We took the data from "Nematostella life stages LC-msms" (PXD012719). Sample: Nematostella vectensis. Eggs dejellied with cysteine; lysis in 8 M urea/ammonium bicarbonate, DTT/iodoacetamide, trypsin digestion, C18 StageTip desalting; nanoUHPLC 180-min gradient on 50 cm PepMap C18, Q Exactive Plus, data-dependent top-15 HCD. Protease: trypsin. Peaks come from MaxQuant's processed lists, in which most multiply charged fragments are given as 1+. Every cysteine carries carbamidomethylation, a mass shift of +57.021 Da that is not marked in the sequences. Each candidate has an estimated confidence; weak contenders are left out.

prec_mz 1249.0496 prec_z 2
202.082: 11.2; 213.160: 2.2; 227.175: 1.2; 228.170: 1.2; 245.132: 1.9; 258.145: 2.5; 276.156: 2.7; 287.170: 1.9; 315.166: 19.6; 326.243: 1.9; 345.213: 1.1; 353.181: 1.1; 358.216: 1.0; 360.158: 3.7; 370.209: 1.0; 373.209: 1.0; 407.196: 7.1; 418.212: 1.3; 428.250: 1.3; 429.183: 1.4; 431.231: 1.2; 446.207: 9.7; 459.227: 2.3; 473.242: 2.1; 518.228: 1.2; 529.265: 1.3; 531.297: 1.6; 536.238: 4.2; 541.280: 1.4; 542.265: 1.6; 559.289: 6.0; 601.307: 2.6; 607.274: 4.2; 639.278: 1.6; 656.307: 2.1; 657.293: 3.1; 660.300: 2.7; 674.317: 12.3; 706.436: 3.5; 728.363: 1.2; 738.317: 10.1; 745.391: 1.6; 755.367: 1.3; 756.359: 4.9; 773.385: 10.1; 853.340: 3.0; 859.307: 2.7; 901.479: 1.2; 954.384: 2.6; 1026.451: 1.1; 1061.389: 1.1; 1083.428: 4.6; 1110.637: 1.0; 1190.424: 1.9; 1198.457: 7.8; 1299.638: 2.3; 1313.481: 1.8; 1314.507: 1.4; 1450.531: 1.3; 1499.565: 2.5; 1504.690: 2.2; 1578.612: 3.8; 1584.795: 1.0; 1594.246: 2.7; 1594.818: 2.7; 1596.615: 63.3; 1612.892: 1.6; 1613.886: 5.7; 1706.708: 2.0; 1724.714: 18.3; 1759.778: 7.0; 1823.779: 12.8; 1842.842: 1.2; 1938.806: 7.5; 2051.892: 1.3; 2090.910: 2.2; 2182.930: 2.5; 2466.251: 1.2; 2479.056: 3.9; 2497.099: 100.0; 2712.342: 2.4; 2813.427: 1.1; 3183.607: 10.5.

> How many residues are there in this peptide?
The peptide has 21 residues.

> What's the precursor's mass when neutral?
2496.085 Da, where the mass equals 2 times (m/z − 1.00728).

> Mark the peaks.
2497.099 parent; 1596.615 y13; 315.166 b3; 1724.714 y14; 1823.779 y15; 674.317 b6; 202.082 b2; 738.317 y6; 773.385 b7; 446.207 b4; 1198.457 y10; 1938.806 y16; 407.196 y3; 1759.778 b15; 559.289 b5; 756.359 b7-17; 1083.428 y9; 607.274 y5; 536.238 y4; 1578.612 y13-18; 360.158 internal MLD; 657.293 b6-17; 853.340 y7; 276.156 y2; 954.384 y8; 258.145 y2-18; 2182.930 y18; 1499.565 y12; 459.227 internal MLDV; 1299.638 b11; 2090.910 b18; 473.242 internal IMLD; 656.307 b6-18; 1706.708 y14-18; 287.170 a3; 245.132 internal IM; 1313.481 y11; 531.297 a5; 542.265 b5-17; 745.391 a7; 541.280 b5-18; 429.183 b4-17; 2051.892 y17; 755.367 b7-18; 418.212 a4; 901.479 b8; 518.228 y4-18; 228.170 internal VK; 1026.451 y17^2; 358.216 internal IML

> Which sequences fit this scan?
SNIMLDVKPWDDETDMAEMEK (confident, 99%)

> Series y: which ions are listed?
y2, y3, y4, y5, y6, y7, y8, y9, y10, y11, y12, y13, y14, y15, y16, y17 and y18.

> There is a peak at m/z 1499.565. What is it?
That's y12 at m/z 1499.565, in other words the last 12 residues (WDDETDMAEMEK), charge 1+.

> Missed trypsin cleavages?
No missed cleavages.

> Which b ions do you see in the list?
b2, b3, b4, b5, b6, b7, b8, b11, b15 and b18.